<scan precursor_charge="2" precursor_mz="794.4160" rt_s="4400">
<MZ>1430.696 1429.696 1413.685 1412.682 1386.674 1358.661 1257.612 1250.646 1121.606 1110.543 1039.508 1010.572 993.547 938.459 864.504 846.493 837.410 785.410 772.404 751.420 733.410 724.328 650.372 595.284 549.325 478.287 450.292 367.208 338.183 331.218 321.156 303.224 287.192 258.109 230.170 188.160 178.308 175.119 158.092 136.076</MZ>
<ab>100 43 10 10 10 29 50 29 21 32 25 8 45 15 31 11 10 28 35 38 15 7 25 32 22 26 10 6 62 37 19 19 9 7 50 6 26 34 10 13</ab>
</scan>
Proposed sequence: (+229.16)-TFATTLEQEYR
Probability correct: 99%
Other candidates: none close
Backbone bonds with an ion: 10 of 10; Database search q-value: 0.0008; Protein: Ketol-acid reductoisomerase, chloroplastic (At3g58610, Q05758); Organism: Arabidopsis thaliana; Measured neutral mass: 1586.817 Da; Specificity: one end was not made by the enzyme; Order not shown by the fragments: none
Fragment matches: y2 338.18; y10 1257.61; intact tag 230.17; b7 993.55; b5 751.42; b1 331.22; y1 175.12; y4 595.28; y9 1110.54; b6 864.50; b9 1250.65; parent-H2O 2+ 785.41; b2 478.29; y8 1039.51; b4 650.37; b3 549.33; b8 1121.61; a1 303.22; y2-NH3 321.16; b5-H2O 733.41; y7 938.46; imm. Y 136.08; b6-H2O 846.49; y6 837.41; y1-NH3 158.09; a2 450.29; y5 724.33; int(EQ) 258.11

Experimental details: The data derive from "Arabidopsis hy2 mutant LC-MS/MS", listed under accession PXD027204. The sample was obtained from Arabidopsis thaliana. Sample details: strain: Col-4; material: seedlings; genotype: wild type; medium: half-strength Murashige and Skoog, 1% sucrose, agar; fraction: 5. The peptides result from digestion with trypsin. Acquired on Orbitrap Fusion Lumos with HCD.